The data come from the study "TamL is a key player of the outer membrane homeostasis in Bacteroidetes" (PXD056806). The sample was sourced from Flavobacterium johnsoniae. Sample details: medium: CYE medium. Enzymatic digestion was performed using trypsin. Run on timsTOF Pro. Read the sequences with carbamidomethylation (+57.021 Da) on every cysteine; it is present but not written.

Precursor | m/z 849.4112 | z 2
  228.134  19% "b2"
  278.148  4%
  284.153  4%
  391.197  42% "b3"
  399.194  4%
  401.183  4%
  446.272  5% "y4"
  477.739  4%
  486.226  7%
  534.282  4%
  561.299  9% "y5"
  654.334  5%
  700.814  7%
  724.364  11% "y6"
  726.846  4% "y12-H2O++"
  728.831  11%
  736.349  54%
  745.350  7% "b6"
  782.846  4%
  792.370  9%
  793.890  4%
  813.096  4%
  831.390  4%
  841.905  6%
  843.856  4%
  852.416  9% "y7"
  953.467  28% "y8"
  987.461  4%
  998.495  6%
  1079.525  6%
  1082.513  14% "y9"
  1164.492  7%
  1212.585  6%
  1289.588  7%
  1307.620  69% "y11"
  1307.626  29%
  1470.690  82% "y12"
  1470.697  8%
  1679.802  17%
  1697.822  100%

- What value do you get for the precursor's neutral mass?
  Mass (neutral) 1696.808 Da, computed as (m/z − 1.00728) × 2.

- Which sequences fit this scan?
  VQYPQETQYDLTGR, confident, 99%

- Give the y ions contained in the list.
  y4, y5, y6, y7, y8, y9, y11 and y12.

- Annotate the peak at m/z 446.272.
  The ion y4 accounts for m/z 446.272: the last 4 residues (LTGR), charge 1+.